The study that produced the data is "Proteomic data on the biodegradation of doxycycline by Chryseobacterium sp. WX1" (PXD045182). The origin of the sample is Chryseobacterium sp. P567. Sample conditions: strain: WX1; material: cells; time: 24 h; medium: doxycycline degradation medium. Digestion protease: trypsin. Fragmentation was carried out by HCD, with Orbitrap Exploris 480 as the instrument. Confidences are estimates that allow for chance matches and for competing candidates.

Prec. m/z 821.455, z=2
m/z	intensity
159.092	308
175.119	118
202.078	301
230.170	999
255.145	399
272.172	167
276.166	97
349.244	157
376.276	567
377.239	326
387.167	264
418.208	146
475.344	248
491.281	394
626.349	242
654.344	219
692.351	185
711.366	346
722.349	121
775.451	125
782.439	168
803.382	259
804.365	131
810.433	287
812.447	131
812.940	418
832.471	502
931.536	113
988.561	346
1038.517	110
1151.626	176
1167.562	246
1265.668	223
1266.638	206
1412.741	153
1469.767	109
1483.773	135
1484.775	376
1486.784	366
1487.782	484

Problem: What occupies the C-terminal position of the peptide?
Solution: Lysine (K).

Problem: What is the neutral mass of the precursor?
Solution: 1640.895 Da, i.e. (m/z − 1.00728) × 2.

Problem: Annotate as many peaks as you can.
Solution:
m/z 376.276: y1
m/z 475.344: y2
m/z 775.451: y5
m/z 832.471: y6
m/z 931.536: y7
m/z 988.561: y8
m/z 1151.626: y9
m/z 1265.668: y10
m/z 377.239: b1
m/z 491.281: b2
m/z 654.344: b3
m/z 711.366: b4
m/z 810.433: b5
m/z 1038.517: b8
m/z 1167.562: b9
m/z 1266.638: b10
m/z 349.244: a1
m/z 626.349: a3
m/z 782.439: a5
m/z 812.447: precursor-H2O++
m/z 812.940: precursor-NH3++
m/z 230.170: cleaved tag

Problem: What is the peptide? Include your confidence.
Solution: {"(+229.16)-FNYGVGGNEVK(+229.16)": 0.99}

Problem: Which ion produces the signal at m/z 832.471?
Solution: The peak at m/z 832.471 comes from y6, that is, the last 6 residues (GGNEVK), charge 1+.

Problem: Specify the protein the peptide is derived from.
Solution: Type VI secretion system contractile sheath small subunit (EU348_16565, A0A411DQP1, Chryseobacterium indologenes), residues 42 to 52; the same sequence is also encoded elsewhere (other genes: 5).